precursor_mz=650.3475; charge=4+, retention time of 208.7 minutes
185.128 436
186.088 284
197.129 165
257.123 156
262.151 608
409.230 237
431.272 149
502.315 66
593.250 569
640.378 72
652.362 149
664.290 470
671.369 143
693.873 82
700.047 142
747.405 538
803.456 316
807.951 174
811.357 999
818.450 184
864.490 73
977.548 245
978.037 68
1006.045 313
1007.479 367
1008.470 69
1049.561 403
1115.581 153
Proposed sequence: LAGQMSGPELLDRLEGLAGSTAAGKR, probability 90%
Mods: none
Elemental formula: C109H188N34O37S
Matched intensity: 38%
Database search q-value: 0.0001
Species: Pseudomonas putida
Order not shown by the fragments: L1-A2, G3-M5, P8-E9, L11-L17, G19-T21, A23-R26
Fragment ions: {"y4": 431.27, "y5 +A": 502.32, "y8 +GST": 747.41, "y9 +A": 818.45, "y16++": 807.95, "y17++ +L": 864.49, "y19++ +PE": 977.55, "y20++ +G": 1006.05, "y21++ +S": 1049.56, "y21+++": 700.05, "b2 +LA": 185.13, "internal-AGQ": 257.12}

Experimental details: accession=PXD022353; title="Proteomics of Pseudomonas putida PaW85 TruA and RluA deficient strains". Taxon: Pseudomonas putida KT2440. Proteins were cut into peptides with trypsin. Measured on LTQ Orbitrap XL.